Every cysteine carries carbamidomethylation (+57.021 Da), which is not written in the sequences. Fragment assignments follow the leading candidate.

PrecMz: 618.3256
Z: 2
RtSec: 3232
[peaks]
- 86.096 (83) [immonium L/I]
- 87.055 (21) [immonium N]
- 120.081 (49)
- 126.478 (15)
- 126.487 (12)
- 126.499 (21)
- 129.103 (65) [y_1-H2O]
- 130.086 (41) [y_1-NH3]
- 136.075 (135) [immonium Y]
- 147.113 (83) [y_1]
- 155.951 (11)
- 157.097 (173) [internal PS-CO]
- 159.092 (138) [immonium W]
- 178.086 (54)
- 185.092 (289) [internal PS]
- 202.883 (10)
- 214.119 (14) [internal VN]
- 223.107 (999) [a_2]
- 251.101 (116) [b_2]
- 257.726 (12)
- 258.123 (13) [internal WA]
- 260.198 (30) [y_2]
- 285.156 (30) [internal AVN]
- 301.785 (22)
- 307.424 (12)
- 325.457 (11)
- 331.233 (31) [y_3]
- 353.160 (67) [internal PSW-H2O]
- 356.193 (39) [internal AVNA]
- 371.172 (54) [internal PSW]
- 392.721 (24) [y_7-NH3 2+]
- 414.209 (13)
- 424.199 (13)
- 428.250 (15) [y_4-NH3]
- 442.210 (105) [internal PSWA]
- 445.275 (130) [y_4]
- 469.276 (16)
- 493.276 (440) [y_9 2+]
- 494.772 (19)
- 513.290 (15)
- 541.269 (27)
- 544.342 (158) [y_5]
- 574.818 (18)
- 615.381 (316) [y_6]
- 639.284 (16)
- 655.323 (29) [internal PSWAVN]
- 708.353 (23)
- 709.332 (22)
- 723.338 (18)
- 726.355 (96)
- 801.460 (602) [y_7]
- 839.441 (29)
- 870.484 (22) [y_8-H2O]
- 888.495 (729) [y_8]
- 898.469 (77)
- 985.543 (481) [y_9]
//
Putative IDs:
  SYPSWAVNALK (99%)
Modifications: none
Precursor error: +1.6 ppm
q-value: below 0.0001
Protein: Queuine tRNA-ribosyltransferase catalytic subunit 1 (SMACR_07372, A0A8S8ZNP6)
Location: 396-406
Species: Sordaria macrospora
Measured neutral mass: 1234.637 Da
Order taken from the database: S1-Y2

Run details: Sample from Sordaria macrospora. Conditions of this sample: strain: R19027 (wild type); genotype: wild type; genome: PRJNA391581; material: mycelium; time: 7 days; medium: BMM liquid medium; method: trypsin digestion, pH 8. The enzyme used for digestion was trypsin.